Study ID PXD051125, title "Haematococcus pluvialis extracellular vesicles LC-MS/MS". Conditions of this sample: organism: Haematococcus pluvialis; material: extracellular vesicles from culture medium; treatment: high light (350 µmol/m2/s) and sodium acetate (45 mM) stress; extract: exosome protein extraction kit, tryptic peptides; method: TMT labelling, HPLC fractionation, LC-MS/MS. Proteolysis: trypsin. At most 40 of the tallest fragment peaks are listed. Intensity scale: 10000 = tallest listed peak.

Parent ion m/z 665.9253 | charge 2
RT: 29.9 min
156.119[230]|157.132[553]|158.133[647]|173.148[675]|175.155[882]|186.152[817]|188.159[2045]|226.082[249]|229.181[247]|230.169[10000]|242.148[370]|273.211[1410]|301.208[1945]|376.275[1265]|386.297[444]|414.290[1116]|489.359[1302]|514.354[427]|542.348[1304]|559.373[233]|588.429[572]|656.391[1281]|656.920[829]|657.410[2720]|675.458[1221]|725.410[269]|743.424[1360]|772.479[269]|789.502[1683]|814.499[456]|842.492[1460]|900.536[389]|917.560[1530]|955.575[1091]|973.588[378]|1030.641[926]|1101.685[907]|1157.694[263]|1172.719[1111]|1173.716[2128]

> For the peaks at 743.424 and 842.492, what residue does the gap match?
Peak-to-peak difference 99.068; matches valine (V), residue mass 99.068.

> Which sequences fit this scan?
- [TMT6plex]-ALQNSVLK[TMT6plex], 0.99

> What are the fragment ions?
230.169 intact tag | 657.410 precursor-NH3++ | 301.208 b1 | 789.502 y5 | 917.560 y6 | 842.492 b6 | 273.211 a1 | 743.424 b5 | 542.348 b3 | 489.359 y2 | 656.391 b4 | 376.275 y1 | 675.458 y4 | 414.290 b2 | 955.575 b7 | 1030.641 y7 | 656.920 precursor-H2O++ | 588.429 y3 | 814.499 a6 | 386.297 a2 | 514.354 a3 | 900.536 y6-NH3 | 242.148 LQ internal | 725.410 b5-H2O | 772.479 y5-NH3

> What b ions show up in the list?
b1, b2, b3, b4, b5, b6 and b7.

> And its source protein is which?
fructose-bisphosphate aldolase (HaLaN_17607, A0A699ZLL6, Haematococcus lacustris), residues 143 to 150 (other genes whose proteins hold it: 1).